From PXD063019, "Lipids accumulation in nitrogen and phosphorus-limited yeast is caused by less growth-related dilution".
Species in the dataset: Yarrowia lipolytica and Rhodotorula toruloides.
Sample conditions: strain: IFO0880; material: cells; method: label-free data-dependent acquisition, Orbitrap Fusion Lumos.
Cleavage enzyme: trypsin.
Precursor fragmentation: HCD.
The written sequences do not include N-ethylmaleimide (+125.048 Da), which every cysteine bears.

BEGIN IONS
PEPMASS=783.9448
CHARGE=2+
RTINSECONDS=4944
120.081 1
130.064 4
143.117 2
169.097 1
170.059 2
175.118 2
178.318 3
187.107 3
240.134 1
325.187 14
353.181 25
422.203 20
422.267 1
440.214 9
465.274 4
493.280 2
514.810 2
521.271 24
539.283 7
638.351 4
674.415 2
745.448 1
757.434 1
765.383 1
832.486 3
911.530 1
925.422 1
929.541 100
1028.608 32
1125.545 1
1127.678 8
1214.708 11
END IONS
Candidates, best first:
  (pyro)-QAAVSVVPSASSLVIR | 0.99
PTMs: cyclisation to pyroglutamate on the N-terminus; Theoretical neutral mass: 1565.8777 Da; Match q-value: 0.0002; Measured neutral mass: 1565.875 Da; Stretches of unproven order: Q1-V4, S11-I15
Interpreted peaks: 175.118 = y1, 674.415 = y6, 745.448 = y7, 832.486 = y8, 929.541 = y9, 465.274 = y9++, 1028.608 = y10, 514.810 = y10++, 1127.678 = y11, 1214.708 = y12, 353.181 = b4, 440.214 = b5, 539.283 = b6, 638.351 = b7, 911.530 = y9-H2O, 422.203 = b5-H2O, 521.271 = b6-H2O, 325.187 = a4, 169.097 = int(VS-H2O), 187.107 = int(VS)